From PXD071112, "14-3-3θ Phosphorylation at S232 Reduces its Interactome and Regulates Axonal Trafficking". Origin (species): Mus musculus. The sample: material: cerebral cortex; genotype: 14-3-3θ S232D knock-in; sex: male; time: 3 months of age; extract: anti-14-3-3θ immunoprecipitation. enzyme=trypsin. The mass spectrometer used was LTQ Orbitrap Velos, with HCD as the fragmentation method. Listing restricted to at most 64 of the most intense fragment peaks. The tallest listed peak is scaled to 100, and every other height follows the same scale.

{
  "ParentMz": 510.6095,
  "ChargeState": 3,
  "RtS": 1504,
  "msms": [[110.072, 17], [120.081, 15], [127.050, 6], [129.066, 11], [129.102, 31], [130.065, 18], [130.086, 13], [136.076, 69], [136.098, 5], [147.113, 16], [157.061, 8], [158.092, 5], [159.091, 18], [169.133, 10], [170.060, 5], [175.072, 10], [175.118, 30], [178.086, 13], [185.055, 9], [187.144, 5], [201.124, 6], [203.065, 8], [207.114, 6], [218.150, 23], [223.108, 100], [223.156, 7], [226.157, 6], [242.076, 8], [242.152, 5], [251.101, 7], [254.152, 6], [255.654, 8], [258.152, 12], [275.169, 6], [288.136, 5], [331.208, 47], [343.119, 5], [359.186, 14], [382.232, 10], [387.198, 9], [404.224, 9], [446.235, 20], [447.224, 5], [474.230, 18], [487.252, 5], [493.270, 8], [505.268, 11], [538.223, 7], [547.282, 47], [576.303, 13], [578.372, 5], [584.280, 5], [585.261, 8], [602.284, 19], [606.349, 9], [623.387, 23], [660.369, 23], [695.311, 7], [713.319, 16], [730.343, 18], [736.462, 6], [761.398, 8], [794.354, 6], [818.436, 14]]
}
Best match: KGPVQLIQQSEM[Oxidation]R [90%]
PTMs: oxidation on M12; Elemental formula: C64H112N20O21S; Calculated mass: 1528.8032 Da; Error: +2.3 ppm; Explained intensity: 18%; Backbone bonds with an ion: 5 of 12; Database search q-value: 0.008; Protein: BTB/POZ domain-containing protein KCTD16 (Kctd16, Q5DTY9); Organism: Mus musculus; Measured neutral mass: 1528.807 Da
Labelled peaks:
| m/z | ion |
|---|---|
| 158.092 | y1-NH3 |
| 175.118 | y1 |
| 255.654 | b5++ |
| 387.198 | y3-CH4SO |
| 474.230 | y4-CH4SO |
| 493.270 | b5-NH3 |
| 538.223 | y4 |
| 602.284 | y5-CH4SO |
| 606.349 | b6-NH3 |
| 623.387 | b6 |
| 730.343 | y6-CH4SO |
| 736.462 | b7 |
| 794.354 | y6 |